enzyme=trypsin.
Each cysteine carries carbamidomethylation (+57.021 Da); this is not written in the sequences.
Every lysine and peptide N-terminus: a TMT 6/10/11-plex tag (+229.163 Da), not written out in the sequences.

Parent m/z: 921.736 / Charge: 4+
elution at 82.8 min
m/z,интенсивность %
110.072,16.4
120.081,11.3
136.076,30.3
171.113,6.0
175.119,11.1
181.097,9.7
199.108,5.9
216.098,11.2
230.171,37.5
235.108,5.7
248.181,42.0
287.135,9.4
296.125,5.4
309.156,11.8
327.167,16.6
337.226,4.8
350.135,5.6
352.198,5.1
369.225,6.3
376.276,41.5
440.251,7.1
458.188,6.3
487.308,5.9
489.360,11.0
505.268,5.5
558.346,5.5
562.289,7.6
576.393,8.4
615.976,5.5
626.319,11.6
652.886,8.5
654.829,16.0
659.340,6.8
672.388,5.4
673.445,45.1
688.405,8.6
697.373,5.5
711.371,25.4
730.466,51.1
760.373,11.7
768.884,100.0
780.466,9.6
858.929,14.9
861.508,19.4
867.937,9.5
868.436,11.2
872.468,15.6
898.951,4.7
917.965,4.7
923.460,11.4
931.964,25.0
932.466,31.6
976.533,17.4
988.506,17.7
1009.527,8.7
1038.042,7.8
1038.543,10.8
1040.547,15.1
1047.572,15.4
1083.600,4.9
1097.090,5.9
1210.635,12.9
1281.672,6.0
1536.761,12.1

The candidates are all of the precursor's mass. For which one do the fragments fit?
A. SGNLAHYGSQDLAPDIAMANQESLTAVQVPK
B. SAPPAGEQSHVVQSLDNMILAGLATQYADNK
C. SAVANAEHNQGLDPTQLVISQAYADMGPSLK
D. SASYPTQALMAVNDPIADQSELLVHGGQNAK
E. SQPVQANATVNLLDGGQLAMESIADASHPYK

Chosen: C (SAVANAEHNQGLDPTQLVISQAYADMGPSLK). How many b and y ions does each candidate match? 2 for A, 2 for B, 27 for C, 1 for D and 1 for E.

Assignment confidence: 99%
Peak labels:
immonium H 110.07
immonium Y 136.08
internal-AV 171.11
internal-PT-H2O 181.10
internal-PT 199.11
internal-SQ 216.10
intact tag 230.17
internal-AY 235.11
internal-SQA 287.14
internal-PTQ-H2O 309.16
internal-PTQ 327.17
y4²⁺ 337.23
internal-YAD 350.14
y1 376.28
internal-PTQL 440.25
b3 487.31
y2 489.36
b8²⁺ 505.27
b4 558.35
b9²⁺ 562.29
y3 576.39
b10²⁺ 626.32
b11²⁺ 654.83
b5 672.39
y4 673.45
b12²⁺ 711.37
y5 730.47
b13-NH3²⁺ 760.37
b13²⁺ 768.88
b15-H2O²⁺ 858.93
y6 861.51
b15²⁺ 867.94
b15²⁺ iso1 868.44
b7 872.47
b16²⁺ 931.96
b16²⁺ iso1 932.47
y7 976.53
b17²⁺ 988.51
b8 1009.53
b18²⁺ 1038.04
b18²⁺ iso1 1038.54
y8 1047.57
y9 1210.64
y10 1281.67
b13 1536.76